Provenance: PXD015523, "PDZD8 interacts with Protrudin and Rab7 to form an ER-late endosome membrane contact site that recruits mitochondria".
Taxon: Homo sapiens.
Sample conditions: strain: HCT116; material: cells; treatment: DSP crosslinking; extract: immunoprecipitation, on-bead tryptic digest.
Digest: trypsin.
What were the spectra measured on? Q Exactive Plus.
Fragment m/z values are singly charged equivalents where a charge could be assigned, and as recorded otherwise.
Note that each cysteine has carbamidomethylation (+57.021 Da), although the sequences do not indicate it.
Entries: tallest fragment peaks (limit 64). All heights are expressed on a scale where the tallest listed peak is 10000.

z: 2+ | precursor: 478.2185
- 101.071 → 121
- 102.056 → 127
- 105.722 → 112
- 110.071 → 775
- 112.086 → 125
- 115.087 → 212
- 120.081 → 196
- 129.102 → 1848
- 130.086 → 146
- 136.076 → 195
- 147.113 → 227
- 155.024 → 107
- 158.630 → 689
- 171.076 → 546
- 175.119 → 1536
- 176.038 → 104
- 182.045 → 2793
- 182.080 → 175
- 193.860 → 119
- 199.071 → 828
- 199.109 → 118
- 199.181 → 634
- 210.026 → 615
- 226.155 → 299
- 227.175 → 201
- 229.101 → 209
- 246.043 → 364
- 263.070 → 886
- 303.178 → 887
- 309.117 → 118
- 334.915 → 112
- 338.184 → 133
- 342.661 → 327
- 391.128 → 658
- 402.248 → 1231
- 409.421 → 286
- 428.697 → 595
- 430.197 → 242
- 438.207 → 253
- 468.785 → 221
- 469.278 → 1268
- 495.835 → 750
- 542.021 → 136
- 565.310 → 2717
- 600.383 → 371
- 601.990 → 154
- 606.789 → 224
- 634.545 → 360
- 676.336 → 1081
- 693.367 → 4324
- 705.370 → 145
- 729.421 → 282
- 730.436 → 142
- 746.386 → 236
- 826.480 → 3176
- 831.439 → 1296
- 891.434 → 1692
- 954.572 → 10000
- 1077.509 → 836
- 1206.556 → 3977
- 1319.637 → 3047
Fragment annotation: [(175.12, "y1+"), (303.18, "y2+"), (402.25, "y3+"), (565.31, "y4+"), (693.37, "y5+"), (263.07, "b2+"), (391.13, "b3+"), (676.34, "y5-NH3+"), (199.07, "b2-CH4SO+"), (101.07, "imm. Q"), (112.09, "imm. R-NH3"), (136.08, "imm. Y")]
Candidate sequences:
- DM(ox)QYVQR, probability 99%
Mods: oxidation on M2
Error: -0.5 ppm
Intensity explained: 26%
Bond coverage: 5 of 6
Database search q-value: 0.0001
Source protein: Cytoplasmic 60S subunit biogenesis factor ZNF622 (ZNF622, Q969S3)
Residues: 444-450
Species: Homo sapiens
Order not fixed by the main ion series: D1-M2